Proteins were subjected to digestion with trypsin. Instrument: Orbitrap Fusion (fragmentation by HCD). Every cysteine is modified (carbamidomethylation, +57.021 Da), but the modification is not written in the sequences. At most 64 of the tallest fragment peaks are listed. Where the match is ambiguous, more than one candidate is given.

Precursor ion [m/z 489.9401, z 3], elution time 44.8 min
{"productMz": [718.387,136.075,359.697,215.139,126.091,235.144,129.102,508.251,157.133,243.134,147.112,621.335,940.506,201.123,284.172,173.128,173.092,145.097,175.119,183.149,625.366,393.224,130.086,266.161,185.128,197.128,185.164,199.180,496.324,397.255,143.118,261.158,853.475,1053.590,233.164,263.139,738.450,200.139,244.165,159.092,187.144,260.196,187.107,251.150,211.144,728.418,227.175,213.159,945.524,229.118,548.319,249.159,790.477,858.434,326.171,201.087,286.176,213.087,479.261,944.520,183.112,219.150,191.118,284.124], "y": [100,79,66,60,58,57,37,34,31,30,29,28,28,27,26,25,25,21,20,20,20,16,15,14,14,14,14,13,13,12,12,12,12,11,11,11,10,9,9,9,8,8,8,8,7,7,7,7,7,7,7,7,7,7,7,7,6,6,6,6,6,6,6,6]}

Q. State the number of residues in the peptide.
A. It has 13 residues.

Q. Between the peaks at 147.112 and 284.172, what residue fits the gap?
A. Gap: 137.060 | Match: histidine (H) | Residue mass: 137.059

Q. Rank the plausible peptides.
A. {"LETALSDIEVIHK": "almost certain"}

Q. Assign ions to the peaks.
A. 129.102 = y1-H2O | 130.086 = y1-NH3 | 147.112 = y1 | 215.139 = a2 | 243.134 = b2 | 266.161 = y2-H2O | 284.172 = y2 | 286.176 = int TAL | 326.171 = b3-H2O | 397.255 = y3 | 479.261 = int EVIH | 496.324 = y4 | 625.366 = y5 | 738.450 = y6 | 853.475 = y7 | 940.506 = y8 | 1053.590 = y9

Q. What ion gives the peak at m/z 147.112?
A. At m/z 147.112 the ion is y1, which denotes the last residue (K), charge 1+.